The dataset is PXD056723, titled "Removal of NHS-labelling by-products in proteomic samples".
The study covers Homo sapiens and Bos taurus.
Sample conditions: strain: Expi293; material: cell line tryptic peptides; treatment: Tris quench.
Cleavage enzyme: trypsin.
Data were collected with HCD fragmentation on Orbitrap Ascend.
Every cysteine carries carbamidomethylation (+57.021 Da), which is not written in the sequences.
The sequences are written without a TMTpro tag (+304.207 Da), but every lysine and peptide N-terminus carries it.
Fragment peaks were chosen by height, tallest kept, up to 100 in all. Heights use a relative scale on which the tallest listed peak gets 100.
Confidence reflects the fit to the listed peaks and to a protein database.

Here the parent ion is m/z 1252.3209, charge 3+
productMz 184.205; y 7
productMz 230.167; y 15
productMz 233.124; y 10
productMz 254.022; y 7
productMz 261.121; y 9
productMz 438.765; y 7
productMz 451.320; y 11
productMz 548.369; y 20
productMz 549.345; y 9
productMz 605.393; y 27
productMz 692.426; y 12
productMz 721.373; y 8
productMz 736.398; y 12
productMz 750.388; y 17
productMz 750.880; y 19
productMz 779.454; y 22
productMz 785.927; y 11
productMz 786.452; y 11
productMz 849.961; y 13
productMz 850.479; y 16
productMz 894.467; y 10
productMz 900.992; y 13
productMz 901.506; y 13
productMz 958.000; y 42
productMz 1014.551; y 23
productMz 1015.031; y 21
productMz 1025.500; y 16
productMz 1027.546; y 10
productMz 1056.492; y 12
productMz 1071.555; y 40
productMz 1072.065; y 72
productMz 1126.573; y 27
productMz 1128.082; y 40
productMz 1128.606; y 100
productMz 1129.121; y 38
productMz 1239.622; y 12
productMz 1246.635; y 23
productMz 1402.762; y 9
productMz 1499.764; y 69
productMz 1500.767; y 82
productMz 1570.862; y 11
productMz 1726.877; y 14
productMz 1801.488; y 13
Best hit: AKCELSSSVQTDINLPYLTMDSSGPK picked at isotope +1
ID confidence: 65%
Other candidates: AKCELSSSVQTDIN(+0.98)LPYLTMDSSGPK [20%]
Protein: Stress-70 protein, mitochondrial (HSPA9, P38646); Residues: 315-340; Protein's organism: Homo sapiens; Neutral mass: 3753.941 Da (M+1 peak)
Marked peaks, taking the likeliest candidate: y1 (451.320) | y2 (548.369) | y3 (605.393) | y4 (692.426) | b8^2+ (736.398) | y11^2+ (750.388) | y5 (779.454) | b9^2+ (785.927) | b10^2+ (849.961) | y6 (894.467) | b12^2+ (958.000) | b13^2+ (1014.551) | y7 (1025.500) | b14^2+ (1071.555) | b14^2+ isotope (1072.065) | y8 (1126.573) | y11 (1499.764) | y11 isotope (1500.767) | b9 (1570.862) | y13 (1726.877)